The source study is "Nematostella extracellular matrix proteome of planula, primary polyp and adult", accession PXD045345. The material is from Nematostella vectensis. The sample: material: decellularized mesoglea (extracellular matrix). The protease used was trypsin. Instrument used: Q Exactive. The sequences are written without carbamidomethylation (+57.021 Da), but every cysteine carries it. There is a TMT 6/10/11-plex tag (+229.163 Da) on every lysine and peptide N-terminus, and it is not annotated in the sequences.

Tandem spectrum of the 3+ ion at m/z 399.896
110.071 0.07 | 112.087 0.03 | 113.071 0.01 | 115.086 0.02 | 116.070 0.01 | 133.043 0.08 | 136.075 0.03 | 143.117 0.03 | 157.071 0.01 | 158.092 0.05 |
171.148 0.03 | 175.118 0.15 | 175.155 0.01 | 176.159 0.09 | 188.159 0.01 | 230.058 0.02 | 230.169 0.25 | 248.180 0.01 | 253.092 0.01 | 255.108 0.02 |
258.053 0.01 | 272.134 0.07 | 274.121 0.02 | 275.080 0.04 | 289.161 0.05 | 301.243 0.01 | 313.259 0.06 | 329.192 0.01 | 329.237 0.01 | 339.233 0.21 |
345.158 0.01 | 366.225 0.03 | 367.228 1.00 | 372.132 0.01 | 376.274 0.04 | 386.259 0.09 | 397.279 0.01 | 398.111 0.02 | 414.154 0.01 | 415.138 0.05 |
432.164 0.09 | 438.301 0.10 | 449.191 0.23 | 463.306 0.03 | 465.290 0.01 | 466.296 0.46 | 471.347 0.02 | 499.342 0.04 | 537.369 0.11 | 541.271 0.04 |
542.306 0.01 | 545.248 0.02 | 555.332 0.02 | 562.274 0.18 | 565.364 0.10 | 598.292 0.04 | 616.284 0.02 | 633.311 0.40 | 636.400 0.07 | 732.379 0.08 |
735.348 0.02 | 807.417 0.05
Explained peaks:
y1 +R: 175.118
y2 +N: 289.161
y3 +C: 449.191
y4 +I: 562.274
y5 +A: 633.311
y6 +V: 732.379
b1 +H: 367.228
b2 +V: 466.296
b3 +V: 565.364
b4 +A: 636.400
y1-NH3: 158.092
y2-NH3: 272.134
y3-NH3: 432.164
y4-NH3: 545.248
y5-NH3: 616.284
a1: 339.233
a2: 438.301
a3: 537.369
int. IC: 274.121
int. CN: 275.080
int. AIC: 345.158
H immonium: 110.071
R-NH3 immonium: 112.087
C(cam) immonium: 133.043
tag ion: 230.169
Best hit: HVVAICNR - near certain, 99%
Mods: only the fixed ones; Elemental formula: C48[13C]4H89N16[15N]O13S; Monoisotopic mass: 1196.6651 Da; Intensity explained: 80%; Cleavages seen: 7 of 7; Protein: Coatomer subunit alpha (NEMVEDRAFT_v1g187173, A7S9A4); Location: 512-519; Protein's organism: Nematostella vectensis; Residues the ladder does not order: none